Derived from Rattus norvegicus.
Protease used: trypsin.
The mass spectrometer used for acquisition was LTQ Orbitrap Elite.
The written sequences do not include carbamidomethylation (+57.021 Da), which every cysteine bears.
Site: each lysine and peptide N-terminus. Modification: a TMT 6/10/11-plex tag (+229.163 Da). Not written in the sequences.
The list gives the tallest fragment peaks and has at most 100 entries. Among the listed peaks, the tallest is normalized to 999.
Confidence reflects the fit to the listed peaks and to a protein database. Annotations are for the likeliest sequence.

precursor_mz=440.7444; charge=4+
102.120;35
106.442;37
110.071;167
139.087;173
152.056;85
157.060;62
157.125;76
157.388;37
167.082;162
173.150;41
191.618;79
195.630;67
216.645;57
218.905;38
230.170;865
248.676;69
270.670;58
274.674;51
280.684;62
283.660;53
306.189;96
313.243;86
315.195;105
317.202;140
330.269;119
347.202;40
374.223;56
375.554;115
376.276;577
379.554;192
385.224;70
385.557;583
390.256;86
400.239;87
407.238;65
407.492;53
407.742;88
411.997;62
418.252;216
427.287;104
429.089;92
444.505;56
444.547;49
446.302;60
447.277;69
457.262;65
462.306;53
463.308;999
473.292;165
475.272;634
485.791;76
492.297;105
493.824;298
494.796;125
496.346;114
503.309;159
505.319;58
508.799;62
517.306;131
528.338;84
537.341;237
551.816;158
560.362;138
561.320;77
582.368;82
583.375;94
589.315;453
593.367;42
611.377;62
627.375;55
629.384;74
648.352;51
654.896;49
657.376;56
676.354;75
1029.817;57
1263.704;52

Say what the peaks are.
230.170 [cleaved tag]; 280.684 [y3++]; 315.195 [y4-H3PO4++]; 317.202 [b1]; 376.276 [y1]; 390.256 [a2]; 400.239 [b2-H2O]; 418.252 [b2]; 447.277 [a3]; 457.262 [b3-H2O]; 463.308 [y2]; 475.272 [b3]; 493.824 [y5-H3PO4++]; 517.306 [b6++]; 537.341 [y6-H3PO4++]; 551.816 [b7-H3PO4++]; 560.362 [y3]; 561.320 [a4]; 589.315 [b4]; 629.384 [y4-H3PO4]

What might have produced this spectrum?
{"STGNSKS(ph)PSK": 0.99}

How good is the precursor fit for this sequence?
The error is 0.0 ppm, given a calculated m/z of 440.7444.

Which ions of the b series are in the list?
b1, b2, b3, b4 and b6.

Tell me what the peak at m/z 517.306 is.
Assignment for m/z 517.306: b6++, i.e. the first 6 residues (STGNSK), charge 2+.

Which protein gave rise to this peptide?
Tyrosine-protein kinase BAZ1B (Baz1b, A6J0E2), residues 415 to 424.